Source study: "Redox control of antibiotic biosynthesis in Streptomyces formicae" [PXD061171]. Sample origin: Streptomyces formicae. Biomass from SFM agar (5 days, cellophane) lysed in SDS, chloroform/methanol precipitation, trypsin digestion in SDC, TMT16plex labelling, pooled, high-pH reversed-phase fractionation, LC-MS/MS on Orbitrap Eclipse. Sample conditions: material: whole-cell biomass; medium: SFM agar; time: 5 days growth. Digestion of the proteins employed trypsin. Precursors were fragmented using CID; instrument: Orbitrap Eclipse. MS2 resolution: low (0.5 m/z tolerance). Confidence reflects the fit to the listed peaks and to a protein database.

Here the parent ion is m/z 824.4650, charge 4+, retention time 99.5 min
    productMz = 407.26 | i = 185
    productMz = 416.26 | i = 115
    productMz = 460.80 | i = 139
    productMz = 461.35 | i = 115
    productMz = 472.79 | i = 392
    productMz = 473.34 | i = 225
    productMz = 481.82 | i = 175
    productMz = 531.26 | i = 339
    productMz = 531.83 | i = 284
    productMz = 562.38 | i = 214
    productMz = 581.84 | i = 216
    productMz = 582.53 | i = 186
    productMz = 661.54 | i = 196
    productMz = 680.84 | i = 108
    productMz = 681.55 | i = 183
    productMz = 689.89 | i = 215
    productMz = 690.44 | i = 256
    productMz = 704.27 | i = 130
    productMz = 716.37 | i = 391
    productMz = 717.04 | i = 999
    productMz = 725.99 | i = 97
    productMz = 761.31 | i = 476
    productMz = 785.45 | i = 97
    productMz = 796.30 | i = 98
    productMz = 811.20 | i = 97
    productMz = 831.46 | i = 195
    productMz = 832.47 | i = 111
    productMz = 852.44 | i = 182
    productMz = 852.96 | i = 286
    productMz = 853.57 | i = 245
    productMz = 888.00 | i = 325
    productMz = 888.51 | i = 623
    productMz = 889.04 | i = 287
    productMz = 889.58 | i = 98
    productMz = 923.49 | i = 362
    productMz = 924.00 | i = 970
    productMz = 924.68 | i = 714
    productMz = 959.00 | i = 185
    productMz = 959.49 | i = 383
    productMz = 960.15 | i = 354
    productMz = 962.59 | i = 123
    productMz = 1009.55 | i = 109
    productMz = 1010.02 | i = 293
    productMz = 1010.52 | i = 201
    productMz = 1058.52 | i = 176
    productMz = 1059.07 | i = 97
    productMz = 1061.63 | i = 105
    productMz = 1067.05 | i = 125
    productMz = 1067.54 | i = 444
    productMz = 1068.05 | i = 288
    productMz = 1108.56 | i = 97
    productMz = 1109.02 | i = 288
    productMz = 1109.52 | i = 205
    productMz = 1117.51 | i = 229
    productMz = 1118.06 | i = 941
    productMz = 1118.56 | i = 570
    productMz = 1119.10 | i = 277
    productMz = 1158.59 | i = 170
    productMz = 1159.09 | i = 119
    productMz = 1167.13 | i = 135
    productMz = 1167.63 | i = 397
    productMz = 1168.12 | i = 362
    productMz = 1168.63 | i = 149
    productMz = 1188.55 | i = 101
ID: (+304.21)-SGLVTSLVTDTAAADQLLVAGSPPRPALNR, fairly confident
Calculated mass: 3293.8268 Da; Error: +1.2 ppm; Intensity explained: 32%; Bond coverage: 12 of 29; Organism: Streptomyces formicae; Stretches of unproven order: S1-L3, T5-L7, D15-S22, P23-P26, A27-R30
Ion assignments:
473.34  y4
460.80  y8++
852.96  y16++
888.00  y17++
924.00  y18++
959.49  y19++
1010.02  y20++
1067.54  y21++
1118.06  y22++
1167.63  y23++
562.38  b3
661.54  b4
962.59  b7
1061.63  b8
1188.55  b22++
831.46  b6-H2O
832.47  b6-H2O isotope